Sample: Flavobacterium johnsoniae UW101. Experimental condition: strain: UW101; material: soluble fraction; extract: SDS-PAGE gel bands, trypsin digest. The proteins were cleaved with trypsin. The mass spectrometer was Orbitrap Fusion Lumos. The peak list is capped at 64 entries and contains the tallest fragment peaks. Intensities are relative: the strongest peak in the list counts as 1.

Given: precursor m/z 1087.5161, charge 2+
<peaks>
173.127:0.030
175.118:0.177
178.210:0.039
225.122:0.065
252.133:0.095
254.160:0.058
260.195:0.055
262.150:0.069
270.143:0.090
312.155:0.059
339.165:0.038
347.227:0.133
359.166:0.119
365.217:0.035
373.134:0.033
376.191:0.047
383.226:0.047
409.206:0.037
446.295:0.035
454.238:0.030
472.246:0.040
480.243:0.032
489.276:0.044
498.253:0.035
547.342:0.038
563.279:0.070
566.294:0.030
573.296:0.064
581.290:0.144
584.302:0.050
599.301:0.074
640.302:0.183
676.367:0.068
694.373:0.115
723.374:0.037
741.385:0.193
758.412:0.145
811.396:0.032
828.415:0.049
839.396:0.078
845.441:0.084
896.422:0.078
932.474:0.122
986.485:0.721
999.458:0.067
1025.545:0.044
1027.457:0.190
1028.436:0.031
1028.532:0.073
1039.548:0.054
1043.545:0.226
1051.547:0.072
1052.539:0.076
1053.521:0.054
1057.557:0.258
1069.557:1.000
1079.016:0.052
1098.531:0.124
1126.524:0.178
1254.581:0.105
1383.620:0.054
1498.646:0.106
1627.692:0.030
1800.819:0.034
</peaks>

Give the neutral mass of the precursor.
2173.018 Da, which is the difference m/z − 1.00728 multiplied by 2.

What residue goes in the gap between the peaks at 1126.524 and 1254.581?
Between the peaks lies a gap of 128.057, matching glutamine (Q), for which the residue mass is 128.059.

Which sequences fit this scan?
#1 RPAEADAQGMVQEDETVSIK | very high, 99%

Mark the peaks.
b2 (254.160) | y2 (260.195) | y3 (347.227) | int QED (373.134) | y4 (446.295) | b4 (454.238) | y5 (547.342) | b6 (640.302) | a8 (811.396) | b8 (839.396) | b9 (896.422) | a10 (999.458) | b10 (1027.457) | a11 (1098.531) | b11 (1126.524) | b12 (1254.581) | b13 (1383.620) | b14 (1498.646) | b15 (1627.692)

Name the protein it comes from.
Chaperone protein DnaJ (dnaJ, A5F9S3), residues 194 to 213.